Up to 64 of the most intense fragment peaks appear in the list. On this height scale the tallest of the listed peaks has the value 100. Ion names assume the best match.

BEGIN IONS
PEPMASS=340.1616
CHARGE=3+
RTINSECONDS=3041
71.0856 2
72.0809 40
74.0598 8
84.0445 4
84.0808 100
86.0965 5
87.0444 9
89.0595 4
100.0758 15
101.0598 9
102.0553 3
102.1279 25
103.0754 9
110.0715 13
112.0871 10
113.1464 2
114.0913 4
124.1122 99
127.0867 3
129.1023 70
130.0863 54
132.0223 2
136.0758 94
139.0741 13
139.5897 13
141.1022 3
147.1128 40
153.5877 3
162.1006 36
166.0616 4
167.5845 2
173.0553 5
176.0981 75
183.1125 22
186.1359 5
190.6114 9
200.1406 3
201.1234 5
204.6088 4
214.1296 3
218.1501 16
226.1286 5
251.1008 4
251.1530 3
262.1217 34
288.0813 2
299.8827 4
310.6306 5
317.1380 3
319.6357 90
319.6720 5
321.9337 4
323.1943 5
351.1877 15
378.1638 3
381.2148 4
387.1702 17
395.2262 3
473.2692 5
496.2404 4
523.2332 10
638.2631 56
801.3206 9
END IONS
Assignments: y1 +K = 147.1128, y1²⁺ = 74.0598, y2 +A = 218.1501, y3 +Y = 381.2148, y4 +D = 496.2404, b1 +(+57.02)-R = 214.1296, b2 +H = 351.1877, b2²⁺ = 176.0981, b3²⁺ +G = 204.6088, b4 +D = 523.2332, b4²⁺ = 262.1217, b5 +D = 638.2631, b5²⁺ = 319.6357, b6 +Y = 801.3206, y1-H2O = 129.1023, y1-NH3 = 130.0863, y2-H2O = 200.1406, y2-NH3 = 201.1234, b2-NH3²⁺ = 167.5845, b5-H2O²⁺ = 310.6306, a1 = 186.1359, a2 = 323.1943, internal GD = 173.0553, internal GDD = 288.0813, imm. K-NH3 = 84.0808, imm. H = 110.0715, imm. R-NH3 = 112.0871, imm. Y = 136.0758
Plausible peptides:
1) (+57.02)-RHGDDYAK (probable, 85%)
Backbone bonds with an ion: 7 of 7
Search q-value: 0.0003
From protein: UPF0174 protein HP_1588 (HP_1588, O26107)
Measured neutral mass: 1017.463 Da
Order not fixed by the main ion series: none

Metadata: Proteins were digested with trypsin.